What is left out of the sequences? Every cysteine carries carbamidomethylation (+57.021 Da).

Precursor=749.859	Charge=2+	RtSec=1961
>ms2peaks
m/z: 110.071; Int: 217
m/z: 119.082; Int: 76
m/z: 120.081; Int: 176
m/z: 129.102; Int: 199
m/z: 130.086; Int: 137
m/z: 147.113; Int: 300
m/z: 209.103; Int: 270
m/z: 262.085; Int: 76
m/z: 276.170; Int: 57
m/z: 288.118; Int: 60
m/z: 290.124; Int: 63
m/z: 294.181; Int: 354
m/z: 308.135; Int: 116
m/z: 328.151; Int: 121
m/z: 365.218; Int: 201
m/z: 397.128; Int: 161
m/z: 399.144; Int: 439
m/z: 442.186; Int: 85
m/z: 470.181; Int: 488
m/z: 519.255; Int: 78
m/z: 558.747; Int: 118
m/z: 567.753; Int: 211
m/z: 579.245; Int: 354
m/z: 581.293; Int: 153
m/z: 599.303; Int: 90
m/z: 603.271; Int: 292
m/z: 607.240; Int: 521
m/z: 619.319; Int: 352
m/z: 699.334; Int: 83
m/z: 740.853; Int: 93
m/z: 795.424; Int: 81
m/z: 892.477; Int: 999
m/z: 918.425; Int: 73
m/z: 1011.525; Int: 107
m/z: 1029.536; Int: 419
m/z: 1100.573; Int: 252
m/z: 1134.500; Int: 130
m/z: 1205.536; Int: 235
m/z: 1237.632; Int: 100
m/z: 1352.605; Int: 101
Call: TCHAHPTLSEAFK, confident
Modifications: only the fixed ones
Measured neutral mass: 1497.703 Da
Stretches of unproven order: T7-L8, S9-E10
Annotation: 147.113 = y1; 294.181 = y2; 365.218 = y3; 581.293 = y5; 795.424 = y7; 892.477 = y8; 1029.536 = y9; 1100.573 = y10; 1237.632 = y11; 619.319 = y11++; 699.334 = y12++; 262.085 = b2; 399.144 = b3; 470.181 = b4; 607.240 = b5; 918.425 = b8; 1134.500 = b10; 567.753 = b10++; 1205.536 = b11; 603.271 = b11++; 1352.605 = b12; 129.102 = y1-H2O; 130.086 = y1-NH3; 276.170 = y2-H2O; 1011.525 = y9-H2O; 558.747 = b10-H2O++; 442.186 = a4; 579.245 = a5; 740.853 = precursor-H2O++; 209.103 = internal-HA; 288.118 = internal-SEA; 599.303 = internal-PTLSEA; 110.071 = imm. H; 120.081 = imm. F

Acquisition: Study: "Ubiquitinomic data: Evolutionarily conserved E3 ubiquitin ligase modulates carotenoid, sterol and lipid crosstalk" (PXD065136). In terms of species, the sample is from Phaffia rhodozyma. The sample: strain: CBS 6938; material: cells; time: 12 h culture; extract: K-ε-GG ubiquitin remnant peptide enrichment. The protease used was trypsin. The spectra come from Q Exactive HF-X, and fragmentation was by HCD.